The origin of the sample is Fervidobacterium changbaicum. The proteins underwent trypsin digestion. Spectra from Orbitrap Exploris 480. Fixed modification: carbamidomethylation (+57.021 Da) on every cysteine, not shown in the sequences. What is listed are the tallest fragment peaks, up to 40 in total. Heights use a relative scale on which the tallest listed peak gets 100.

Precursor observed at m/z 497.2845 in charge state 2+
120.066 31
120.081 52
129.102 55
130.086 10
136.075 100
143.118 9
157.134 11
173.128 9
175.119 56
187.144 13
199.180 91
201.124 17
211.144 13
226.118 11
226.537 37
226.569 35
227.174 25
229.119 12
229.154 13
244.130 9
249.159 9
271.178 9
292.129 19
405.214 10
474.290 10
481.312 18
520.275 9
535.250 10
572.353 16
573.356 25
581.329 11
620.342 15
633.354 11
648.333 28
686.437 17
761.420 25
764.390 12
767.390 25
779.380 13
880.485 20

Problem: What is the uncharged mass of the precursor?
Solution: Multiplying (m/z − 1.00728) by 2 gives a neutral mass of 992.554 Da.

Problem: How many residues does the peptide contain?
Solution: It has 8 residues.

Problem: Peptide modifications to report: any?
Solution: The answer is no.

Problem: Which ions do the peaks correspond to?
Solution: 120.066 [y1 +T]; 767.390 [y6]; 880.485 [y7 +L]; 227.174 [b2 +IL]; 633.354 [b5 +DKY]; 761.420 [b6 +Q]; 199.180 [a2]; 405.214 [YQL internal]; 520.275 [LDKY internal]; 535.250 [DKYQ internal]; 136.075 [immonium Y]

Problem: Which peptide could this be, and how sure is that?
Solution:
* ILDKYQLT, 0.85
* something else, 0.15

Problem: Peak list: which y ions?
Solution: y1, y6 and y7.